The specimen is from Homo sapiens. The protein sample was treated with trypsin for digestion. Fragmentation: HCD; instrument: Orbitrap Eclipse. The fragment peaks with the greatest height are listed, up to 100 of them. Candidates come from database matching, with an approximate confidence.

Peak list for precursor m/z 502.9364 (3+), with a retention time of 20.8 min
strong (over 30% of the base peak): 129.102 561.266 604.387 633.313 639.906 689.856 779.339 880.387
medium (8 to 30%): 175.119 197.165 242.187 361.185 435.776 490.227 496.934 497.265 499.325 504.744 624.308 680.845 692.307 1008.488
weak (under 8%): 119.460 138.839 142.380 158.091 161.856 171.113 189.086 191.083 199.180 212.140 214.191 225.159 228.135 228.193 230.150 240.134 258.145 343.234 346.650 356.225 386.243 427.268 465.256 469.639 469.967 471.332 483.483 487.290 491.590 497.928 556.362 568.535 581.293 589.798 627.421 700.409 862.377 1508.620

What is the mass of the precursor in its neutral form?
1505.787 Da, where the mass equals 3 times (m/z − 1.00728).

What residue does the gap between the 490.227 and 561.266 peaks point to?
The difference is 71.039, which corresponds to alanine (A), residue mass 71.037.

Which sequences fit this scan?
KISGLKTSMAEGER
P(correct): 0.99
Runners-up: -

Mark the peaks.
158.091 [y1-NH3], 171.113 [internal GL], 175.119 [y1], 189.086 [internal TS], 212.140 [internal KT-H2O], 214.191 [a2], 225.159 [b2-NH3], 230.150 [internal KT], 240.134 [internal ISG-H2O], 242.187 [b2], 258.145 [internal ISG], 343.234 [internal LKT], 356.225 [b7-NH3²⁺], 361.185 [y3], 386.243 [b4], 471.332 [a5], 490.227 [y4], 496.934 [parent-H2O³⁺], 497.265 [parent-NH3³⁺], 499.325 [b5], 504.744 [y9²⁺], 561.266 [y5], 589.798 [y11²⁺], 624.308 [y12-H2O²⁺], 627.421 [b6], 633.313 [y12²⁺], 680.845 [y13-H2O²⁺], 689.856 [y13²⁺], 692.307 [y6], 779.339 [y7], 862.377 [y8-H2O], 880.387 [y8], 1008.488 [y9]

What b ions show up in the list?
b2, b4, b5 and b6.

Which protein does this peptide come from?
DNA-directed RNA polymerases I and III subunit RPAC2 (POLR1D, P0DPB6), residues 10 to 23.

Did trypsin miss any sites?
The enzyme failed to cut after K1 and K6, giving a count of 2.